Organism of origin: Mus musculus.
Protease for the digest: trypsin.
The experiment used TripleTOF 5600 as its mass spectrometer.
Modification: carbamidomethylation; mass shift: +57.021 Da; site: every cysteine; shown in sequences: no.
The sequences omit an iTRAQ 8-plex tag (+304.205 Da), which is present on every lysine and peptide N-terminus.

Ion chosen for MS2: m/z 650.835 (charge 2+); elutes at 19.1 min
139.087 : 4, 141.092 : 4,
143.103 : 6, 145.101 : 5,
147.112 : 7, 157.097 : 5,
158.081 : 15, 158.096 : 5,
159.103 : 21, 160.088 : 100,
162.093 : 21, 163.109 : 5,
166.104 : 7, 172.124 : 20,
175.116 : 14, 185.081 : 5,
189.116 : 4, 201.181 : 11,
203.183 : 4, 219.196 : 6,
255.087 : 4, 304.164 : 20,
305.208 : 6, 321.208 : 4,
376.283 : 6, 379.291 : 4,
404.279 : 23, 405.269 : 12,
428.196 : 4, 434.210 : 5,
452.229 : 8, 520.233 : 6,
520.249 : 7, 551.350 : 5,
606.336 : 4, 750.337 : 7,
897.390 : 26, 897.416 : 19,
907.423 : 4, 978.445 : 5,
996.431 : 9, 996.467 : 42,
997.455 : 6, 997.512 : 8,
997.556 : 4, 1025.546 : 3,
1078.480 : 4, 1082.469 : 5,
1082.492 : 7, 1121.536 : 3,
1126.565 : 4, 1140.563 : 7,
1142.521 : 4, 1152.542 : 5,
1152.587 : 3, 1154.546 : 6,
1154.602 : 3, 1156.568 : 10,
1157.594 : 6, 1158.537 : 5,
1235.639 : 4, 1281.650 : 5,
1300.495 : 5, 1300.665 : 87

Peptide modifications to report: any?
No, none.

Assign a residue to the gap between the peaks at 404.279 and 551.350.
The gap comes to 147.071. The residue that fits is phenylalanine (F), residue mass 147.068.

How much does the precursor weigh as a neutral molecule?
The calculation (m/z − 1.00728) × 2 returns 1299.655 Da.

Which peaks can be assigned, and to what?
175.116	y1 +R
304.164	y2 +E
520.233	y4 +SE
750.337	y6 +TE
897.390	y7 +F
404.279	b1 +V
551.350	b2 +F
997.512	b6
1126.565	b7 +E
376.283	a1
1300.665	precursor

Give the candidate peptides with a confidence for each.
VFTESEER (confidence 99%)

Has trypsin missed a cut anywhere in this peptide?
No missed sites.

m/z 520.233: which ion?
The peak at m/z 520.233 is the ion y4, which here means the last 4 residues (SEER), charge 1+.

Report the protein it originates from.
Phospholipase A-2-activating protein (Plaa, P27612), residues 296 to 303.